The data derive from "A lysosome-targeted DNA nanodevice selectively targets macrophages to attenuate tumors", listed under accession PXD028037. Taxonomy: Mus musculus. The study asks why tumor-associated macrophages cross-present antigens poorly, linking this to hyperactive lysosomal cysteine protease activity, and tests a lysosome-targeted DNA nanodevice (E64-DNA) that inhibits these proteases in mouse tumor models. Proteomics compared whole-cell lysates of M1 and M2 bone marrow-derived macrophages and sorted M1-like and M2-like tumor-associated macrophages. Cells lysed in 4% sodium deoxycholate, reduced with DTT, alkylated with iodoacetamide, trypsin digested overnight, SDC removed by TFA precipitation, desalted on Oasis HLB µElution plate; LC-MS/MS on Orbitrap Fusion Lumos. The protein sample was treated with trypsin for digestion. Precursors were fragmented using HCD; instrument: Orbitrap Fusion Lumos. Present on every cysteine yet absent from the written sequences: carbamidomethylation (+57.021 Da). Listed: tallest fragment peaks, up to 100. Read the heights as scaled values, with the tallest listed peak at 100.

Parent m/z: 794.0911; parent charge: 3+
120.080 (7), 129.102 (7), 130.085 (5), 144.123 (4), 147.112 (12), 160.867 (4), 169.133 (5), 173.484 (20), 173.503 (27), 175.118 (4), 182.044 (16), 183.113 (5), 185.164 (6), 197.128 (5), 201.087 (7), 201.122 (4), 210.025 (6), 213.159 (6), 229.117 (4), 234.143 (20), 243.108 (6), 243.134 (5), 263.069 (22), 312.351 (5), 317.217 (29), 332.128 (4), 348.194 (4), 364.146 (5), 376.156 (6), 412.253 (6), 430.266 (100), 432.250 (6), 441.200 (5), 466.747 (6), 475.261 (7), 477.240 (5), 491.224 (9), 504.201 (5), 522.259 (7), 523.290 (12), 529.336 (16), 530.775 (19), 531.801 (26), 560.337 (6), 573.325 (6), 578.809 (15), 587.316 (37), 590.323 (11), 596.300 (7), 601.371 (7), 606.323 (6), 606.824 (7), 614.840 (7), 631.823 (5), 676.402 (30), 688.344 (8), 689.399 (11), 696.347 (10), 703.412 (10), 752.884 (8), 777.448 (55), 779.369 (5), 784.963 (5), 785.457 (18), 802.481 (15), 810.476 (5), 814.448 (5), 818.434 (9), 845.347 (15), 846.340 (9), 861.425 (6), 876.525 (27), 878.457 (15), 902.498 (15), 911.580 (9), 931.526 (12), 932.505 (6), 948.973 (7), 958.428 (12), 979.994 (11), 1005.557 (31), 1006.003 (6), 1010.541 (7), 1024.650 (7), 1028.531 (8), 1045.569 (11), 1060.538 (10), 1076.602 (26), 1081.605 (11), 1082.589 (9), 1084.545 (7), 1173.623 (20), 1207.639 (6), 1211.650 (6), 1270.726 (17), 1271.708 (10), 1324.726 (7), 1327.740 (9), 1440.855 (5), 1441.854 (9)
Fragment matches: 120.08 -> immonium F, 129.10 -> y1-H2O, 130.09 -> y1-NH3, 147.11 -> y1, 169.13 -> internal VP-CO, 183.11 -> internal VT-H2O, 185.16 -> internal LV-CO, 197.13 -> internal VP, 201.09 -> internal AE, 201.12 -> internal VT, 213.16 -> internal LV, 229.12 -> internal VE, 234.14 -> y2, 243.11 -> internal NQ, 243.13 -> internal LE, 332.13 -> internal MAE, 348.19 -> internal VTF, 412.25 -> y4-H2O, 430.27 -> y4, 523.29 -> b9²⁺, 529.34 -> y5, 578.81 -> b10-NH3²⁺, 587.32 -> b10²⁺, 590.32 -> b5, 676.40 -> y6, 688.34 -> b12²⁺, 689.40 -> internal PLEHLV, 703.41 -> b6, 752.88 -> b13²⁺, 777.45 -> y7, 802.48 -> b7, 876.53 -> y8, 931.53 -> b8, 1005.56 -> y9, 1028.53 -> b9-NH3, 1045.57 -> b9, 1076.60 -> y10, 1173.62 -> b10, 1207.64 -> y11
Candidate peptides:
- LPLEHLVENQMAEVTFVPVSK [high, 99%]
Elemental formula: C108H174N26O32S
Theoretical neutral mass: 2379.2508 Da
Mass error: +0.3 ppm
Explained intensity: 51%
Cleavages seen: 15 of 20
Protein match: Selenocysteine lyase (Scly, Q9JLI6)
Residues whose order the peaks leave open: L1-H5, P18-V19
Likely also present: RIVSQLLTLMDGLK (2+, m/z 793.97): 317.22 -> y3, 1024.65 -> b9, 1270.73 -> b11, 1327.74 -> b12